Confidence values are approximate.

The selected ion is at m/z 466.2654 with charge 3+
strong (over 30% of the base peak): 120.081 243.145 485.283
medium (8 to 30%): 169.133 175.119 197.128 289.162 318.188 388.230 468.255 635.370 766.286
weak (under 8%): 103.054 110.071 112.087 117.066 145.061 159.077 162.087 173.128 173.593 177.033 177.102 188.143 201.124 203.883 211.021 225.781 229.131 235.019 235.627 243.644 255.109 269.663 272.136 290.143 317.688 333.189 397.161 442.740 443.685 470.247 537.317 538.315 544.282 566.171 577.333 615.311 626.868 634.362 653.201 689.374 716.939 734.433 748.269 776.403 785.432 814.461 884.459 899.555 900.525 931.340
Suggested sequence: GSVLRPGFIHGTR - 0.99
Molecular formula: C62H101N21O16; Calculated monoisotopic mass: 1395.7735 Da; Precursor error: +0.6 ppm; Backbone bonds with an ion: 7 of 12; Precursor neutral mass: 1395.774 Da
Ions assigned:
* 175.119 = y1
* 333.189 = y3
* 470.247 = y4
* 235.627 = y4^2
* 442.740 = y8^2
* 577.333 = y10^2
* 626.868 = y11^2
* 145.061 = b2
* 814.461 = b8
* 117.066 = a2
* 110.071 = H immonium
* 112.087 = R-NH3 immonium
* 120.081 = F immonium

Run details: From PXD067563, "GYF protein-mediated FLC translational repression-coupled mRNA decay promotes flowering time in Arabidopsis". Taxonomy: Arabidopsis thaliana. Sample details: material: seedlings; time: 1 week old; genotype: wild type; treatment: GFP-Trap pull-down; extract: GFP-Trap immunoprecipitate, on-bead digest. Digestion: trypsin. The instrument was Orbitrap Eclipse, and the fragmentation method was HCD.